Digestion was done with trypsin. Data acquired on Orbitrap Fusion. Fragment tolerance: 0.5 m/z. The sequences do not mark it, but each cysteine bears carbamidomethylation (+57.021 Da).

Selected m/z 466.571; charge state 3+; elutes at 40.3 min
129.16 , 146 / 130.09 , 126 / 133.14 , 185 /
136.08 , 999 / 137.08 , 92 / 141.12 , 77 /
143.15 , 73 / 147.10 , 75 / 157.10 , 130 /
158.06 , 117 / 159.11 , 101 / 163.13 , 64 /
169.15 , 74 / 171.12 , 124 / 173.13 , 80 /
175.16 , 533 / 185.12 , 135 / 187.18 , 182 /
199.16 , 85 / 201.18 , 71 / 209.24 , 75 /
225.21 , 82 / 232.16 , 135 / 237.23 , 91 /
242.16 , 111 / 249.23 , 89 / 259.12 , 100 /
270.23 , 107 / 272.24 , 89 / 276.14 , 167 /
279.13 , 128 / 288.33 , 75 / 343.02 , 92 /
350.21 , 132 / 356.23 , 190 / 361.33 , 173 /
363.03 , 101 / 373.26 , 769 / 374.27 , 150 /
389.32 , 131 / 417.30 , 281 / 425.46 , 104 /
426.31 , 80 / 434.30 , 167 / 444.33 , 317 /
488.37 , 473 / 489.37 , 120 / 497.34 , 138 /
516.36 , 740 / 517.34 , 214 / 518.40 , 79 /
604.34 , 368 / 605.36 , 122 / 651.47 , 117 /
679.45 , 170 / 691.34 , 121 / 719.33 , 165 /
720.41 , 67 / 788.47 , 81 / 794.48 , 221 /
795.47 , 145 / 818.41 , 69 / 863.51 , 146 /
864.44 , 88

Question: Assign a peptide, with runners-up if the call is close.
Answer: RLFVYDCAPTR (prob. 0.99)

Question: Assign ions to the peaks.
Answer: 136.08 -> Imm-Y, 373.26 -> y3, 516.36 -> b4, 175.16 -> y1, 488.37 -> a4, 604.34 -> y5, 444.33 -> y4, 417.30 -> b3, 794.48 -> b6, 517.34 -> b4 iso1, 356.23 -> y3-NH3, 187.18 -> y3(2+), 679.45 -> b5, 276.14 -> y2, 719.33 -> y6, 374.27 -> y3 iso1, 129.16 -> a1, 795.47 -> b6 iso1, 389.32 -> a3, 605.36 -> y5 iso1, 242.16 -> a2, 270.23 -> b2, 209.24 -> b3(2+), 720.41 -> y6 iso1

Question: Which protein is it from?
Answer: Peptide deformylase (def, A0QQP8), residues 62 to 72.